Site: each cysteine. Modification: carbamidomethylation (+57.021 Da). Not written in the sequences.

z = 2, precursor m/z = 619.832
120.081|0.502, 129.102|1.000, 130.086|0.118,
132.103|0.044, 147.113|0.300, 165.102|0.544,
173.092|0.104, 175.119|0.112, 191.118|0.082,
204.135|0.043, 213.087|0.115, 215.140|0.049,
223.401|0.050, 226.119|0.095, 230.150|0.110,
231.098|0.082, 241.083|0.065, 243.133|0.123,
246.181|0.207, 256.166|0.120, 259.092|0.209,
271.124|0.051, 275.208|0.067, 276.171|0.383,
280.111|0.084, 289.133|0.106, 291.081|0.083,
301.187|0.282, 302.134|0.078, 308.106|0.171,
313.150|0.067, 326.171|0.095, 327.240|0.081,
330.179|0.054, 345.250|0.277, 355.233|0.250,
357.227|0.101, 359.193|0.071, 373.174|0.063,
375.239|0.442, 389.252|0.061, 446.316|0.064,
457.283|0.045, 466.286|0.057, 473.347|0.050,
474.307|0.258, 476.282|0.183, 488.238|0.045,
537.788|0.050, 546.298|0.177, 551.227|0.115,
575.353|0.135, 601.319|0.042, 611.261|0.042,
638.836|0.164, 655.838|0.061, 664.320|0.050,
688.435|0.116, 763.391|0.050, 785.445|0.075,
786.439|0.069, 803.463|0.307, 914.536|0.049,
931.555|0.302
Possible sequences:
1. FCKDIVSNKK (prob. 99%)
Mods: only the fixed ones; Calculated mass: 1237.6489 Da; Bond coverage: 9 of 9; Measured neutral mass: 1237.649 Da; Order not shown by the fragments: none
Peak identities:
immonium F: 120.081
y_1-H2O+: 129.102
y_1-NH3+: 130.086
y_1+: 147.113
y_2+: 275.208
a_2+: 280.111
b_2+: 308.106
int. SNK: 330.179
y_3+: 389.252
y_8-H2O++: 457.283
y_8++: 466.286
y_4+: 476.282
y_9-NH3++: 537.788
y_9++: 546.298
b_4+: 551.227
y_5+: 575.353
b_5+: 664.320
y_6+: 688.435
b_6+: 763.391
y_7-H2O+: 785.445
y_7-NH3+: 786.439
y_7+: 803.463
y_8-NH3+: 914.536
y_8+: 931.555

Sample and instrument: Species sampled: Homo sapiens. Recorded for this sample: material: liver tissue; method: LC-MS/MS, Q Exactive HF. Digestion of the proteins employed trypsin. Fragmentation mode: HCD.